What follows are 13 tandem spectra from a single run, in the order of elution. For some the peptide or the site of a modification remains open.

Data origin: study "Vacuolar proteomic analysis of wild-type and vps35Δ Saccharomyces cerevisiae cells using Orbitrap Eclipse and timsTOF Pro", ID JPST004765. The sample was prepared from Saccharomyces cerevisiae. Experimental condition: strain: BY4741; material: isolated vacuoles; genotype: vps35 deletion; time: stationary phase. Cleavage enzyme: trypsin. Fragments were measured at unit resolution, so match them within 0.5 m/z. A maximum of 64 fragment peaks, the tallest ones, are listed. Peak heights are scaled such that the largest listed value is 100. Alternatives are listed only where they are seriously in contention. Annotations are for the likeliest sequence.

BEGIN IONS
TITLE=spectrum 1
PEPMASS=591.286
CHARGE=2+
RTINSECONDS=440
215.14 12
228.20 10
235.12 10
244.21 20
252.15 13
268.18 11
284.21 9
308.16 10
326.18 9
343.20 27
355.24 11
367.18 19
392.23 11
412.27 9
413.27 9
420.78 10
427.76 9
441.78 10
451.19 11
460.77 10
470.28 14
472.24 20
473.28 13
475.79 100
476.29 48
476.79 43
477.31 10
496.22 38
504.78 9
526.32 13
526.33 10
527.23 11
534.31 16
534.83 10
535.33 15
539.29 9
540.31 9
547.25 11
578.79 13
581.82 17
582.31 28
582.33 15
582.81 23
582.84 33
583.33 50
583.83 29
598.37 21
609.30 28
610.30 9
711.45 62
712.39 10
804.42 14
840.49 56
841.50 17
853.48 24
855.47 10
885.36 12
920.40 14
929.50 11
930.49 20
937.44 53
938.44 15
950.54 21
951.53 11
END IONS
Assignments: no assignments
Match: none found
Observed mass: 1180.557 Da

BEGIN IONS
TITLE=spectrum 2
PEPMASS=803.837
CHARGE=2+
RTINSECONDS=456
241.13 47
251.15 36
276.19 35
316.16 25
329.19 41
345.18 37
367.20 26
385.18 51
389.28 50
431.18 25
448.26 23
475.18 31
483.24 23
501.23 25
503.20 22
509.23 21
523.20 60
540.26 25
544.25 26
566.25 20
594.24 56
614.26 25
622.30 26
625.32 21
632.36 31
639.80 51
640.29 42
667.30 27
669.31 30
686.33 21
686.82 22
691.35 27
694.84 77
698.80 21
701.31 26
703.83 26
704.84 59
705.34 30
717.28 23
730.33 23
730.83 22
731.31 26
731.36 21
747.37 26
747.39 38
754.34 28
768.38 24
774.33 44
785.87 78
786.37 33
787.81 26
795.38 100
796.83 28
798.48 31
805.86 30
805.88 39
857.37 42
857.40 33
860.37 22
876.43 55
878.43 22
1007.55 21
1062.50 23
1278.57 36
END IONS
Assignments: no assignments
Match: unidentified
Observed mass: 1605.659 Da

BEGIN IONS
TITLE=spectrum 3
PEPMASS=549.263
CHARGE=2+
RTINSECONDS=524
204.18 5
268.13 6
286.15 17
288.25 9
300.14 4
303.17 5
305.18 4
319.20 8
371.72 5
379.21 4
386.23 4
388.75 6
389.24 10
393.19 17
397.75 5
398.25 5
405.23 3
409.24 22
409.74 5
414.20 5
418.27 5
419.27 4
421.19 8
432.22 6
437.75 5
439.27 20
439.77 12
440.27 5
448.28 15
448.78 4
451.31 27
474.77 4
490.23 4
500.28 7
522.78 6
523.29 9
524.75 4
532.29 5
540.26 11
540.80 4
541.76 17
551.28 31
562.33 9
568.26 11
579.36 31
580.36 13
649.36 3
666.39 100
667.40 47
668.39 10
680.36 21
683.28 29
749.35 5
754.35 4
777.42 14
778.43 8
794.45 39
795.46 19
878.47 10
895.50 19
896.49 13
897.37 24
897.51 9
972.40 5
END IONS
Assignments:
b3-18 286.15
y2 288.25
y6^2 397.75
b4-18 414.20
b4 432.22
y7-18^2 439.27
y7^2 448.28
y3 451.31
precursor-18^2 540.26
y4-17 562.33
y4 579.36
y4 M+1 580.36
y5-17 649.36
y5 666.39
y5 M+1 667.40
y6-17 777.42
y6-17 M+1 778.43
y6 794.45
y6 M+1 795.46
y7-17 878.47
y7 895.50
y7 M+1 896.49
Match: DSTQSQYIR
Probability correct: 98%
Modified residues: none | Organism: Saccharomyces cerevisiae | Observed mass: 1096.511 Da

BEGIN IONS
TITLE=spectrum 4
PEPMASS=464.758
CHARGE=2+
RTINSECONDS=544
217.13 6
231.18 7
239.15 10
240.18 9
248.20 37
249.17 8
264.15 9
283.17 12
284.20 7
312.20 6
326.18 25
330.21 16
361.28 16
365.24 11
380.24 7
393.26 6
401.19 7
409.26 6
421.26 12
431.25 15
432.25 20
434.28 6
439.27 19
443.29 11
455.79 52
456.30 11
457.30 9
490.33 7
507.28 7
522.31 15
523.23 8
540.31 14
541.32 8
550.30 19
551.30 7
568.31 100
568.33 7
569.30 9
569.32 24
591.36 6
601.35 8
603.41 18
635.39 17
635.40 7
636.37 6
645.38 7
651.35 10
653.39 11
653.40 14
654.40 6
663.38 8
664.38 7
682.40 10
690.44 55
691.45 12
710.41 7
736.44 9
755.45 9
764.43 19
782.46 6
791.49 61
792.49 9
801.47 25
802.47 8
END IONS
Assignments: no assignments
Match: not identified
Observed mass: 927.501 Da

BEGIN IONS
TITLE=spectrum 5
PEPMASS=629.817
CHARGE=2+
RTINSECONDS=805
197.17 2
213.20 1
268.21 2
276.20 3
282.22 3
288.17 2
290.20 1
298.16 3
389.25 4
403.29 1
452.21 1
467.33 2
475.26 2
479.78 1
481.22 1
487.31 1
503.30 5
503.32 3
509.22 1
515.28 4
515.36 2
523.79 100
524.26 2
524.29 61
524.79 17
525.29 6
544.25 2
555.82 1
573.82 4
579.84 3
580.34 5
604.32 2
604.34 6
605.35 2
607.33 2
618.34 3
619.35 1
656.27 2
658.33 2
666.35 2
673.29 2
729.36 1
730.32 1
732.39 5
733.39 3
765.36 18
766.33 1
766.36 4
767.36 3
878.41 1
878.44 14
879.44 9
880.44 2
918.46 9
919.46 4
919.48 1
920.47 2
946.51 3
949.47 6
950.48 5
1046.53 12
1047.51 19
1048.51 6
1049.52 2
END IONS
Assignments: no assignments
Match: unknown
Observed mass: 1257.619 Da

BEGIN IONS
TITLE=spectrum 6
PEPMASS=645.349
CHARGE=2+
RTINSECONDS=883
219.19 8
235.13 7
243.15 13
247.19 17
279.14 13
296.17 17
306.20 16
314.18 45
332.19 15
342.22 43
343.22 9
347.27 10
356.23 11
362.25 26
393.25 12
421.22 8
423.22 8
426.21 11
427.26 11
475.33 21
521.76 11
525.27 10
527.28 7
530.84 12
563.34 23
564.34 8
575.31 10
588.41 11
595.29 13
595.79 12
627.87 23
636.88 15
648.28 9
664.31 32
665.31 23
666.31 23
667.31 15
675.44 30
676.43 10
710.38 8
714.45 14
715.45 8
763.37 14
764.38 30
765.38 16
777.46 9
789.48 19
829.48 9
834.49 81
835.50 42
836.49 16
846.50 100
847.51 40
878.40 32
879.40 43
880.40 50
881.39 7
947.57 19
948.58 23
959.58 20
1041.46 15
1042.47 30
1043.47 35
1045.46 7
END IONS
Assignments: no assignments
Match: unassigned
Observed mass: 1288.683 Da

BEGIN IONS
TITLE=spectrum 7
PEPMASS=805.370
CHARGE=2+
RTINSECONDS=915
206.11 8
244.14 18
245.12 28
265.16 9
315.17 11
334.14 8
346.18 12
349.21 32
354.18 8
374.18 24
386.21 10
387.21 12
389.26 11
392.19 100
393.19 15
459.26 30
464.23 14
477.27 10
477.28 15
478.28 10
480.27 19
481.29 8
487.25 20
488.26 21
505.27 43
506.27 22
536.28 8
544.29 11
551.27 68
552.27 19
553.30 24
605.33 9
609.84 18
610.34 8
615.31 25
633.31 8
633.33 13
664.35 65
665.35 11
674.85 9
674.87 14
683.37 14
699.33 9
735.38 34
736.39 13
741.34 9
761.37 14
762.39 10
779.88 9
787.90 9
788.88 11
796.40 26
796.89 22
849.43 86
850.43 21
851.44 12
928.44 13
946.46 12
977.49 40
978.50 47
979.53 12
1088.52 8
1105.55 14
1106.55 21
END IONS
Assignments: no assignments
Match: no peptide assigned
Observed mass: 1608.725 Da

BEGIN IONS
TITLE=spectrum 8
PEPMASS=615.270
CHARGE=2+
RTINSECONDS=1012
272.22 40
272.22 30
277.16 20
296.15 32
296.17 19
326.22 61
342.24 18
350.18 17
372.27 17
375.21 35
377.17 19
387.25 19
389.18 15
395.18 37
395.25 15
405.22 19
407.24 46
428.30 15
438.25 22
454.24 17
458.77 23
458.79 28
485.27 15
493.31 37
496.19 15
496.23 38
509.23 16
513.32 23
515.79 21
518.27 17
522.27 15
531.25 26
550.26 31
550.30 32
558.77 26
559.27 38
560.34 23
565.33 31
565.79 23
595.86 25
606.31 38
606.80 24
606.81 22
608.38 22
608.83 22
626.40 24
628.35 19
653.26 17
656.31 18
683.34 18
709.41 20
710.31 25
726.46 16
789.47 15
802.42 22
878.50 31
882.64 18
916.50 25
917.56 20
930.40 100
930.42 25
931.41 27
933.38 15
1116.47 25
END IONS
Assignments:
a2 272.22
y5^2 342.24
b3 387.25
y3-18 389.18
y3 407.24
y4-18 518.27
y8^2 558.77
precursor-18^2 606.31
y5 683.34
y7 930.40
y8 1116.47
Match: IWSC[Carbamidomethyl]FEMEK
Probability correct: 40%
Observed mass: 1228.525 Da

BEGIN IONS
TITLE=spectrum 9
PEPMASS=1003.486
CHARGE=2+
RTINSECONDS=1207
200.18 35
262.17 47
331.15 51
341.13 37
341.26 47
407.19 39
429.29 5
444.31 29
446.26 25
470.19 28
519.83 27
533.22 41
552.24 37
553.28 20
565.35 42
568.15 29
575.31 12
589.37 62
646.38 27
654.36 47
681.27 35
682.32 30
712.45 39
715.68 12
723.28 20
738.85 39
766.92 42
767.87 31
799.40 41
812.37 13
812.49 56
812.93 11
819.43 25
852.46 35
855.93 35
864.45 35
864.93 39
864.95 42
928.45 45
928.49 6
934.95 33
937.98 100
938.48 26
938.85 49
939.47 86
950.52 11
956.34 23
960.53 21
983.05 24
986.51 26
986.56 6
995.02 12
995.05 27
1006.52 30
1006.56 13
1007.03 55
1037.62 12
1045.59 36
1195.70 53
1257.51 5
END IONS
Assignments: no assignments
Match: unidentified
Observed mass: 2004.957 Da

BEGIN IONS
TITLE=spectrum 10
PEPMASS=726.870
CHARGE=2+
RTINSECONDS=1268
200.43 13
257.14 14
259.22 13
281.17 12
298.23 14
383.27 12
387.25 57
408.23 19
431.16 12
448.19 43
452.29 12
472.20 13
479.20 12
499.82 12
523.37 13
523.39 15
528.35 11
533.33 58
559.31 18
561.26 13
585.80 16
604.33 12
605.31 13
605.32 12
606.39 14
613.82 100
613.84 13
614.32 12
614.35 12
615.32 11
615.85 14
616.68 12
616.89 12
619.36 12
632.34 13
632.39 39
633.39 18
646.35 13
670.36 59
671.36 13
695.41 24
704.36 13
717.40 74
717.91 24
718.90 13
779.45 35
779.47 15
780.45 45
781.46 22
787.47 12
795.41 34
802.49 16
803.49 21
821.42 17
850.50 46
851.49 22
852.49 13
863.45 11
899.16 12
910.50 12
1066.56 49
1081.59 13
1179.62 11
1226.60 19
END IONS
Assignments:
b3 387.25
y4 533.33
y10^2 613.82
y5-18 614.35
y5 632.39
y5 M+1 633.39
a6 646.35
y11^2 670.36
precursor-18^2 717.40
y6 779.45
b7-18 803.49
b7 821.42
y7 850.50
y7 M+1 851.49
y9 1066.56
y10 1226.60
Match: ILC[Carbamidomethyl]SEAFVNMIR
Probability correct: 99%
Modified residues: carbamidomethylation on C3 | Organism: Saccharomyces cerevisiae | Observed mass: 1451.725 Da

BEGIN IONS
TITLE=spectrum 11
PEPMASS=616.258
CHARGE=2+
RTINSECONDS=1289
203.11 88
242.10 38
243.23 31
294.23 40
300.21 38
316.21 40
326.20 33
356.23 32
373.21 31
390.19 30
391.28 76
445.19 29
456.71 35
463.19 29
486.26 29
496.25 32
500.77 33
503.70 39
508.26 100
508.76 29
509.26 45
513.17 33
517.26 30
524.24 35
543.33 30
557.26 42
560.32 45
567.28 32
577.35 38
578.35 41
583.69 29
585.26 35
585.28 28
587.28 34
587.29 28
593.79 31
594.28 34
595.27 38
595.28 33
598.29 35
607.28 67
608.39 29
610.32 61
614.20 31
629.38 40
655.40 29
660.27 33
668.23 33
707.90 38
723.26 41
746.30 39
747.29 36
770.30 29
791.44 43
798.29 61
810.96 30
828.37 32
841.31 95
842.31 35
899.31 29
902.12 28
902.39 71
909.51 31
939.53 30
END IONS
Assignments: no assignments
Match: not identified
Observed mass: 1230.501 Da

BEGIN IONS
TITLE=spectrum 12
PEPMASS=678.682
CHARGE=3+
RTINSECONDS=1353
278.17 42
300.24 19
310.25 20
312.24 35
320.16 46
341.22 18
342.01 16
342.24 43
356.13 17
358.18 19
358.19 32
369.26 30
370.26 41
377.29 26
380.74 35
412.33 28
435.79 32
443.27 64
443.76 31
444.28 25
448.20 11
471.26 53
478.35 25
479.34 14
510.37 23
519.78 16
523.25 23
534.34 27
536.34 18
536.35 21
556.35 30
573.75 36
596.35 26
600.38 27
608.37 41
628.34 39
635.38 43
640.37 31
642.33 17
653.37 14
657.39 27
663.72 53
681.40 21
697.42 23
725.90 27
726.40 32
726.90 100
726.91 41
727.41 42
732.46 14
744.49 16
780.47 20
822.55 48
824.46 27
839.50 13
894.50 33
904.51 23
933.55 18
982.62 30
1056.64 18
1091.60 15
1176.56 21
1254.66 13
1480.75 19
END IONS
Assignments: no assignments
Match: no peptide assigned
Observed mass: 2033.024 Da

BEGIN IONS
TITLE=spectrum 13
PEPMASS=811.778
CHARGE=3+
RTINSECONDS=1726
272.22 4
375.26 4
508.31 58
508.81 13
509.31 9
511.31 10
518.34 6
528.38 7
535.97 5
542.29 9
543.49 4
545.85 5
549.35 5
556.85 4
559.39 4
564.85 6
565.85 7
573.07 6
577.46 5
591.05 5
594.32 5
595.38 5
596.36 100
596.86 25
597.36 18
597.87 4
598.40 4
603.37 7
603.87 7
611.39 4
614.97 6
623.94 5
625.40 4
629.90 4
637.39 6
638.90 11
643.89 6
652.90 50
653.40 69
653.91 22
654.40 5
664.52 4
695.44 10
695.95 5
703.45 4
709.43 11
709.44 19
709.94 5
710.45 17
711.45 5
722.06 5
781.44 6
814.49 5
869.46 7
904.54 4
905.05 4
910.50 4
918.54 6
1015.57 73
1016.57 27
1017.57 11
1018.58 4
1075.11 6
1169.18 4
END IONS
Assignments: no assignments
Match: unassigned
Observed mass: 2432.312 Da